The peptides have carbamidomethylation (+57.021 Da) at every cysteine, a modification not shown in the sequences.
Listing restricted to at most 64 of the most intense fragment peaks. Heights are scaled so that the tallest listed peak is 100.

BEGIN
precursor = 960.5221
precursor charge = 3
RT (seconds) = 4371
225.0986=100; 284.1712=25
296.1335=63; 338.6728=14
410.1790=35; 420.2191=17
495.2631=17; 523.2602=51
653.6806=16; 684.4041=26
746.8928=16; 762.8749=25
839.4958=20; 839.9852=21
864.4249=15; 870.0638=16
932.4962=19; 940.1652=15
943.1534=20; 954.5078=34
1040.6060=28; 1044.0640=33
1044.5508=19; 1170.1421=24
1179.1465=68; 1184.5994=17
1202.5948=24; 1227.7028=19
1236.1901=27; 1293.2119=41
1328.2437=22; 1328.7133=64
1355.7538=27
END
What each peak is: 284.1712 is y2, 684.4041 is y6, 1040.6060 is y10, 839.4958 is y16^2+, 1179.1465 is y23^2+, 1328.2437 is y26^2+, 225.0986 is b2, 296.1335 is b3, 410.1790 is b4, 523.2602 is b5, 1202.5948 is b12, 762.8749 is b15^2+, 1170.1421 is y23-18^2+, 1184.5994 is b12-18, 954.5078 is precursor-18^3+
Plausible peptides:
1. SHANIGTIGHVDHGKTTLTAAISTVLHK, probability 90%
Elemental formula: C125H207N39O39 | Calculated monoisotopic mass: 2878.5413 Da | Matched intensity: 57% | Bond coverage: 9 of 27 | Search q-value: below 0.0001 | Protein: Elongation factor Tu (tuf, A0ABN3ZL50) | Location: 11-38 | Protein's organism: Bacillus atrophaeus | Observed mass: 2878.544 Da

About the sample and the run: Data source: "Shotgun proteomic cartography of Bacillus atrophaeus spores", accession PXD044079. This one is from Bacillus atrophaeus ATCC 9372. Sample conditions: strain: ATCC 9372; material: spores; extract: SDS-PAGE single band, trypsin digest. Digestion protease: trypsin. Instrument used: Q Exactive HF.